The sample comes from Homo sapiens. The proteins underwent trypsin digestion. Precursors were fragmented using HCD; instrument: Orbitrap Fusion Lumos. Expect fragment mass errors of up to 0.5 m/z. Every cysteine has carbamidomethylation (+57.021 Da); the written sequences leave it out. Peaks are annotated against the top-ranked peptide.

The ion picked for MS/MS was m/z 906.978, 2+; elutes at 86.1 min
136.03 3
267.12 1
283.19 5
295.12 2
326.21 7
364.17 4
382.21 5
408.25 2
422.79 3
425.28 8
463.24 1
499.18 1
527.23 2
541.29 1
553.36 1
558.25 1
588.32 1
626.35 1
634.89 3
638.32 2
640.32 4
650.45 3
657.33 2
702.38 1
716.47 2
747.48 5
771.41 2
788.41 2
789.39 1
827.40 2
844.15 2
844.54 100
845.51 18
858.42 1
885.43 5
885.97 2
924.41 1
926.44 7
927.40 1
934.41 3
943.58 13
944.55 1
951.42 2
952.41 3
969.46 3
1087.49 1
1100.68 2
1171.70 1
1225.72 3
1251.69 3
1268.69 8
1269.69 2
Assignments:
- 136.03: immonium Y
- 267.12: a2
- 295.12: b2
- 364.17: b3-18
- 382.21: b3
- 422.79: y8(2+)
- 527.23: b4-18
- 553.36: y5
- 634.89: y12(2+)
- 650.45: y6
- 747.48: y7
- 827.40: y8-17
- 844.54: y8
- 845.51: y8 iso1
- 943.58: y9
- 944.55: y9 iso1
- 951.42: b8-18
- 952.41: b8-17
- 969.46: b8
- 1251.69: y12-17
- 1268.69: y12
- 1269.69: y12 iso1
Call: MYSYPAR(+0.98)VPPPPPIAR, probability 90%
Modified residues: citrullination on R7; Explained intensity: 72%; Protein: Heterogeneous nuclear ribonucleoproteins C1/C2 (HNRNPC, P07910); Protein's organism: Homo sapiens